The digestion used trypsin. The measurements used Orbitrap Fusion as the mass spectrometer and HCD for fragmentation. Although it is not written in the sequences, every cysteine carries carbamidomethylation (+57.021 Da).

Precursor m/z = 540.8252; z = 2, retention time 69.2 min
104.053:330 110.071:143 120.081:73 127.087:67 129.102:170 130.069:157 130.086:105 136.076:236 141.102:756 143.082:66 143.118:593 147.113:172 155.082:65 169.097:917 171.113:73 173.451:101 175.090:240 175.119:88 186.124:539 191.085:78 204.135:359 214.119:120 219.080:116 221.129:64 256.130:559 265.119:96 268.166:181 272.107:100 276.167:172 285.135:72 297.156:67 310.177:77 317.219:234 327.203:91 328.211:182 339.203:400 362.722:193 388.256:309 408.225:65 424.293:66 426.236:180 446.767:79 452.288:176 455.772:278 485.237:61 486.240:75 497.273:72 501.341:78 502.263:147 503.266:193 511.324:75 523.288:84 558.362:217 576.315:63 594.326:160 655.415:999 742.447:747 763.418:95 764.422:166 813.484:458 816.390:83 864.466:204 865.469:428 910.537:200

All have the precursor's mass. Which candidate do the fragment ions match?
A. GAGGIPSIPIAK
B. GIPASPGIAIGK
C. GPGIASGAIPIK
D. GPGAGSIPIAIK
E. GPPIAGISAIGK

B: GIPASPGIAIGK. The number of matched b and y ions is 1 for A, 17 for B, 2 for C, 2 for D and 6 for E.

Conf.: high, 99%
Fragment ions:
147.113,y(1)
204.135,y(2)
317.219,y(3)
388.256,y(4)
501.341,y(5)
558.362,y(6)
655.415,y(7)
328.211,y(7)++
742.447,y(8)
813.484,y(9)
910.537,y(10)
455.772,y(10)++
171.113,b(2)
268.166,b(3)
339.203,b(4)
426.236,b(5)
523.288,b(6)
129.102,y(1)-H2O
130.086,y(1)-NH3
186.124,y(2)-H2O
362.722,y(8)-H2O++
446.767,y(10)-H2O++
408.225,b(5)-H2O
143.118,a(2)
127.087,int. PG-CO
141.102,int. PA-CO
155.082,int. PG
169.097,int. PA
256.130,int. PAS
452.288,int. PGIAI